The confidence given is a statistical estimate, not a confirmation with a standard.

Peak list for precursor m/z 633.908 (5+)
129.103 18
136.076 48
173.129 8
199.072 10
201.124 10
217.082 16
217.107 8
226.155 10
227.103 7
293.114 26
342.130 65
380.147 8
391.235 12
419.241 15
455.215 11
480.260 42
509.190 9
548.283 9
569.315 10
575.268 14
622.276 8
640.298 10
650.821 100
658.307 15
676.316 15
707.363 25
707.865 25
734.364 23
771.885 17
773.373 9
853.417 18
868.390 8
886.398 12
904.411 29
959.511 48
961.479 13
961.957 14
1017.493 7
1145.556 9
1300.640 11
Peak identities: 650.821 y10++, 342.130 int. PED, 959.511 y7, 136.076 Imm-Y, 480.260 y7++, 904.411 b9, 293.114 int. EY, 707.865 y11++ M+1, 707.363 y11++, 734.364 y5, 853.417 y13++, 771.885 y12++, 217.082 int. DT, 658.307 b7-H2O, 676.316 b7, 419.241 y3, 575.268 b6, 886.398 b9-H2O, 455.215 int. LPED, 1300.640 y10, 201.124 b2, 226.155 int. PK, 569.315 int. PMLAGV, 199.072 int. DT-H2O, 548.283 y4, 509.190 int. SEYE, 1145.556 b12, 773.373 b8, 380.147 int. SEY, 173.129 a2, 1017.493 b10, 227.103 int. PE
Candidate: LSSTADTPMLAGVSEYELPEDPKWEFPR - near certain
Mods: none
Chemical formula: C142H213N33O47S
Monoisotopic mass: 3164.5012 Da
Matched intensity: 88%
Bond coverage: 15 of 27
Order not fixed by the main ion series: L1-S2, S3-D6, A11-G12, V13-E15, P19-D21, P22-K23, F26-R28

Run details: The sample was prepared from Homo sapiens. Peptides were generated by digestion with trypsin. How were the ions fragmented? By HCD.